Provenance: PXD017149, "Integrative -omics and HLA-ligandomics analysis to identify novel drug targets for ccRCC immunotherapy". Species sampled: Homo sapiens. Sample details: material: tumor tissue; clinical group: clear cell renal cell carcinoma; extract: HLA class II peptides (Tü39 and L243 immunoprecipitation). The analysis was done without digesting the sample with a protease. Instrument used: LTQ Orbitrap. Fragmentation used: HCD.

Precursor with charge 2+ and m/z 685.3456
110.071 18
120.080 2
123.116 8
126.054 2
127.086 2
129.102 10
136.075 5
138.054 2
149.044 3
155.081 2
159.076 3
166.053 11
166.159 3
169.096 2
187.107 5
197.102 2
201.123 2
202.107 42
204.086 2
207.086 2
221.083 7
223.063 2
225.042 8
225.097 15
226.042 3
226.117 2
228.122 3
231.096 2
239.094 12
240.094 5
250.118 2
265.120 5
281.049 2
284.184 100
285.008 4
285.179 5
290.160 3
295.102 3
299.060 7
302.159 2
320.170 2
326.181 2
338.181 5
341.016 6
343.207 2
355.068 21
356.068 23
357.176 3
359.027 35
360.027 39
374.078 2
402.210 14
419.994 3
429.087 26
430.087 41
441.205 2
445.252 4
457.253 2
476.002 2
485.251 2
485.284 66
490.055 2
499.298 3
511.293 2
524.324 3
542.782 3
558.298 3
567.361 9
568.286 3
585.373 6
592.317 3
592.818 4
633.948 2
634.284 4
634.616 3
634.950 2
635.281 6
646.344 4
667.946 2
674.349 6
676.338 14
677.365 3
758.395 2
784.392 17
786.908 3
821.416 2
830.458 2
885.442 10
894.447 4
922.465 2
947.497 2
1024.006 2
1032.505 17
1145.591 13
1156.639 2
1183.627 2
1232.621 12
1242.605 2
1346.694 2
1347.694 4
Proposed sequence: HSIFTPETNPRA, probability 98%
Mods: none
Formula: C60H92N18O19
Matched intensity: 18%
Protein: Plasminogen (PLG, P00747)
Position in protein: 513-524
Protein's organism: Homo sapiens
Measured neutral mass: 1368.677 Da
Stretches of unproven order: P6-E7, P10-A12
Annotation:
m/z 110.071: immonium H
m/z 120.080: immonium F
m/z 197.102: a2
m/z 207.086: b2-H2O
m/z 225.097: b2
m/z 320.170: b3-H2O
m/z 326.181: y3-NH3
m/z 338.181: b3
m/z 343.207: y3
m/z 457.253: y4
m/z 485.251: b4
m/z 558.298: y5
m/z 568.286: b5-H2O
m/z 676.338: prec-H2O²⁺
m/z 784.392: y7
m/z 885.442: y8
m/z 1032.505: y9
m/z 1145.591: y10
m/z 1232.621: y11